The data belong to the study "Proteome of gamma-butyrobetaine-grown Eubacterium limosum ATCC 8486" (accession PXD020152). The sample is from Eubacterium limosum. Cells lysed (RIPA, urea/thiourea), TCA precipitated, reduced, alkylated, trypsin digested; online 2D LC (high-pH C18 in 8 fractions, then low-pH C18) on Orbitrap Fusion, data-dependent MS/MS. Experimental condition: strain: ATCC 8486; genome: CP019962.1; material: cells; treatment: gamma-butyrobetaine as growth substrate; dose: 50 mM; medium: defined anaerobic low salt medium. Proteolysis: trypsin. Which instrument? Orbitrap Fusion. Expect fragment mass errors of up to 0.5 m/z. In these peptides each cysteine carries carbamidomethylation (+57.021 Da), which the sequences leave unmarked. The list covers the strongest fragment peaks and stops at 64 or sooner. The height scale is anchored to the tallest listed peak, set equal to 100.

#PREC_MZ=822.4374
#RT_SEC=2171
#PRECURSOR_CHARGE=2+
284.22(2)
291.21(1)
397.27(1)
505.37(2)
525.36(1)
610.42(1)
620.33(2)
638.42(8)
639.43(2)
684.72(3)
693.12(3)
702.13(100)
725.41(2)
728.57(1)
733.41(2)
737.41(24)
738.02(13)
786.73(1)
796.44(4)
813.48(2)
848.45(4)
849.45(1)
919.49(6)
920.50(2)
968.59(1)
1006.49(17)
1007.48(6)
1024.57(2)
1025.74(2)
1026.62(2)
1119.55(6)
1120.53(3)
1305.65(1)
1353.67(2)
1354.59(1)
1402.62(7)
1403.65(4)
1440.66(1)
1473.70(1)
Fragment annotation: y3 at 291.21; y5 at 505.37; y7 at 733.41; y8 at 848.45; y9 at 919.49; y10 at 1006.49; y11 at 1119.55; y13 at 1402.62; y13++ at 702.13; y14++ at 737.41; b6 at 638.42; b7 at 725.41; b8 at 796.44; b10 at 1024.57; b13 at 1353.67; parent-H2O++ at 813.48; b6 isotope at 639.43; y8 isotope at 849.45; y9 isotope at 920.50; y10 isotope at 1007.48; y11 isotope at 1120.53; b13 isotope at 1354.59; y13 isotope at 1403.65
Putative peptide: AVAPWLSADLDTLSGK - 99%
PTMs: none
Chemical formula: C74H118N18O24
Calculated mass: 1642.8566 Da
Precursor error: +2.2 ppm
Share of listed intensity explained: 85%
Bonds covered: 10 of 15
Protein: Small ribosomal subunit protein uS4 (rpsD, A0AAC9QTD9)
Organism: Eubacterium limosum
Precursor neutral mass: 1642.860 Da
Order taken from the database: A1-V2, P4-W5, T12-L13, S14-K16